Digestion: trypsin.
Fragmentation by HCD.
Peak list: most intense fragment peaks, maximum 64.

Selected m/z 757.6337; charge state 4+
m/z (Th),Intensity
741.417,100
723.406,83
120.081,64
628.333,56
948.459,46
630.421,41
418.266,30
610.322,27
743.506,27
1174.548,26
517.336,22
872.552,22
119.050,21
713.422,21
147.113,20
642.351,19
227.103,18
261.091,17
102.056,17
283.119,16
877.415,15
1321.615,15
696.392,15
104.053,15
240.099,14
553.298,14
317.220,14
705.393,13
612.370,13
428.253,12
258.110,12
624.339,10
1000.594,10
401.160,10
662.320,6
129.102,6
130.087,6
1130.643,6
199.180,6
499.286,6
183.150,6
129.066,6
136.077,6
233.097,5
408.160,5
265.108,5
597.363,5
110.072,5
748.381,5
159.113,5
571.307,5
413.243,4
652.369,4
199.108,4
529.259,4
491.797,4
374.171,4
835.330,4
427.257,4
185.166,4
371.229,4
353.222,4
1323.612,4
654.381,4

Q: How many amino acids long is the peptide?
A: Its length is 27 residues.

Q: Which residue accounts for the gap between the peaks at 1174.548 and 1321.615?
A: The gap equals 147.067 and corresponds to phenylalanine (F), which has a residue mass of 147.068.

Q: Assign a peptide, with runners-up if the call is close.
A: (pyro)-QFAPIHAEAPEFMEMSVEQEILVTGIK
ID confidence: near certain
Alternative assignments: none found

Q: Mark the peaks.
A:
147.113	y1
317.220	y3
159.113	y3²⁺
418.266	y4
517.336	y5
630.421	y6
743.506	y7
872.552	y8
1000.594	y9
748.381	b7
877.415	b8
948.459	b9
1174.548	b11
1321.615	b12
129.102	y1-H2O
130.087	y1-NH3
491.797	y9-H2O²⁺
371.229	internal LVTG
374.171	internal PEF
408.160	internal EFM
102.056	immonium E
104.053	immonium M
110.072	immonium H
120.081	immonium F

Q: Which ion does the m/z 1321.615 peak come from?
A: At m/z 1321.615 the ion is b12, which denotes the first 12 residues (QFAPIHAEAPEF), charge 1+.

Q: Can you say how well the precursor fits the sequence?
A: Since the calculated m/z is 757.6265, the error works out to +9.5 ppm.